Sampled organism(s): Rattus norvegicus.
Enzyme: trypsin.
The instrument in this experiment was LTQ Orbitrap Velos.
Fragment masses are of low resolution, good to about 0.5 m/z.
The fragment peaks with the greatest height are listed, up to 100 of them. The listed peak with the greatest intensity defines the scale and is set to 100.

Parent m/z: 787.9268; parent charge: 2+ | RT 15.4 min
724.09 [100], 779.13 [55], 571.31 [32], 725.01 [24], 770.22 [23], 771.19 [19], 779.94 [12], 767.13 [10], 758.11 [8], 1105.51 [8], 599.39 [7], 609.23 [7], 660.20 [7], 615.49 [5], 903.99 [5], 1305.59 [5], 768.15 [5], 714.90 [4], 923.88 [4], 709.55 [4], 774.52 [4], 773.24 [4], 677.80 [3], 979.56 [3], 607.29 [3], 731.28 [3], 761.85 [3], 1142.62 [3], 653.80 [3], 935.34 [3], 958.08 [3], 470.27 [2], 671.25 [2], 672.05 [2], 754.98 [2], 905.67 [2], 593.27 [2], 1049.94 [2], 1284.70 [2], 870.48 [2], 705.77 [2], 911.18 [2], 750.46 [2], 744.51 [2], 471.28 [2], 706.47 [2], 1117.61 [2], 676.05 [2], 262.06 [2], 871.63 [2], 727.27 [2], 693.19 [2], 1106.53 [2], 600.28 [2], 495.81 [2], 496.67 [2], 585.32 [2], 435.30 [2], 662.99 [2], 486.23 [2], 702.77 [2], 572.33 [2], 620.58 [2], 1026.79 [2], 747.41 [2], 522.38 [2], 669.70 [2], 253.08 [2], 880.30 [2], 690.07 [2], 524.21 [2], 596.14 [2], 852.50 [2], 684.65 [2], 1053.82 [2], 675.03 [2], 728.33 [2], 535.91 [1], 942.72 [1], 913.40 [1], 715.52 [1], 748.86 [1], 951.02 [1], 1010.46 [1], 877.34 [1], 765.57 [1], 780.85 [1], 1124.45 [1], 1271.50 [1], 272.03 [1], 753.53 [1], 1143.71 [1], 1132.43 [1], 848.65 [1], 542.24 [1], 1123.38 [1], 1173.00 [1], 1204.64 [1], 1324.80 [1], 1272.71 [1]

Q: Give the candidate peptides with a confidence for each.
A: LRAEEASLRDSLSK 99%

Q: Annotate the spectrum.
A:
1105.51 y10
1305.59 y12
470.27 b4
599.39 b5
870.48 b8
571.31 b10(2+) or a5
779.13 prec-H2O(2+)
600.28 b5+i
1106.53 y10+i

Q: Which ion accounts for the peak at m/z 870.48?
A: m/z 870.48: b8, the first 8 residues (LRAEEASL), charge 1+.

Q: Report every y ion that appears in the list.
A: y10 and y12.

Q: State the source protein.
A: Ciliary rootlet coiled-coil, rootletin (Crocc, A0A8I5ZN13), residues 729 to 742.